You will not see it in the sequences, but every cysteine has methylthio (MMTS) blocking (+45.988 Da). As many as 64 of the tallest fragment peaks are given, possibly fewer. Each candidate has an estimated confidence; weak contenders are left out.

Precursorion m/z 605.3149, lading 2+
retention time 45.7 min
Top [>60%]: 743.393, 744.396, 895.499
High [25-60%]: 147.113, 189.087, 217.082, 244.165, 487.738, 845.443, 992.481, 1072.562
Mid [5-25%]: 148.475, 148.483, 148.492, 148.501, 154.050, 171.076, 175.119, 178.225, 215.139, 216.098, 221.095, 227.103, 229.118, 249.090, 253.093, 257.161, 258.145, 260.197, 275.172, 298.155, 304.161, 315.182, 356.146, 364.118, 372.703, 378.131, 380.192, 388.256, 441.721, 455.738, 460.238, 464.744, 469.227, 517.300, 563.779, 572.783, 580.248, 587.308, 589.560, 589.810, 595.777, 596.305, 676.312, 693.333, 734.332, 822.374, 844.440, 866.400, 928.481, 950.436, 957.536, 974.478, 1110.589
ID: HDAQQLQ[+0.9840]QLK
Probability: 0.98
Alternatives: nothing close
Modifications: deamidation on Q7 | Formula: C51H84N16O18 | Error: +0.2 ppm | Bonds covered: 7 of 9 | From protein: Retinitis pigmentosa 9 protein homolog (rp9, P97762) | Taxon: Mus musculus | Measured neutral mass: 1208.615 Da | Residues whose order the peaks leave open: A3-Q5
Fragment annotation:
- 147.113: y1
- 260.197: y2
- 388.256: y3
- 517.300: y4
- 957.536: y8
- 1072.562: y9
- 253.093: b2
- 580.248: b5
- 693.333: b6
- 822.374: b7
- 950.436: b8
- 676.312: b6-17
- 596.305: p-18^2

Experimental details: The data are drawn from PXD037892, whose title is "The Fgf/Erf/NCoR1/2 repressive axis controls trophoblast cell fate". The analysed material came from Mus musculus. Proteins were subjected to digestion with trypsin. Fragmentation: HCD.